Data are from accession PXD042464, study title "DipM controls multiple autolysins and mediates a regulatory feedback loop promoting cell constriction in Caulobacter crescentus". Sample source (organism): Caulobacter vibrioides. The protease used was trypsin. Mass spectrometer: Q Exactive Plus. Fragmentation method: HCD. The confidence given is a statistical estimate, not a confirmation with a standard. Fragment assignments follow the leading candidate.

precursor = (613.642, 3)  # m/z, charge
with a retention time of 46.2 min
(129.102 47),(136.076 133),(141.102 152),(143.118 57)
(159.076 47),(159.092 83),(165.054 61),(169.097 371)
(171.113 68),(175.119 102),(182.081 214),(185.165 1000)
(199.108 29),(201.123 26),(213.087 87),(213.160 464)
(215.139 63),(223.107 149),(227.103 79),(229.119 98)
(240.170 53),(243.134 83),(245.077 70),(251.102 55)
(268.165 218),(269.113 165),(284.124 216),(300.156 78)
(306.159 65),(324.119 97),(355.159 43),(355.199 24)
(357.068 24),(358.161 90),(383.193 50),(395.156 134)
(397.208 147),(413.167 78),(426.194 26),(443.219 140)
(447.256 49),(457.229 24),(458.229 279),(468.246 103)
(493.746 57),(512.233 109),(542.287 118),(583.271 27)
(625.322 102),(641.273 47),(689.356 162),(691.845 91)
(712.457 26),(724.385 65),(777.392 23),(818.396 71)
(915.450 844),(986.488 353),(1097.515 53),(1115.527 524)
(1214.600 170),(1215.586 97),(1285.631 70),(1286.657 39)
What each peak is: 175.119: y1 +R; 306.159: y2 +M; 443.219: y3 +H; 542.287: y4 +V; 689.356: y5 +F; 818.396: y6 +E; 915.450: y7 +P; 458.229: y7^2; 986.488: y8 +A; 493.746: y8^2; 1115.527: y9 +E; 1214.600: y10 +V; 1285.631: y11 +A; 691.845: y12^2 +P; 213.160: b2 +VL; 457.229: b4 +ED; 625.322: b6 +PA; 724.385: b7 +V; 426.194: y3-17; 1097.515: y9-18; 185.165: a2; 141.102: internal-PA-28; 143.118: internal-AV-28; 169.097: internal-PA; 171.113: internal-AV; 199.108: internal-PE-28; 201.123: internal-VE-28; 213.087: internal-DP; 215.139: internal-LE-28; 227.103: internal-PE; 229.119: internal-VE; 243.134: internal-LE; 245.077: internal-ED; 268.165: internal-PAV; 284.124: internal-DPA; 300.156: internal-AVE; 358.161: internal-LED; 383.193: internal-DPAV; 397.208: internal-PAVE; 413.167: internal-EDPA; 468.246: internal-PAVEA
Suggested sequence: VLEDPAVEAPEFVHMR
Reliability: 0.99
Formula: C82H127N21O25S; Matched intensity: 80%; Bonds covered: 13 of 15; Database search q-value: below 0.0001; Observed mass: 1837.904 Da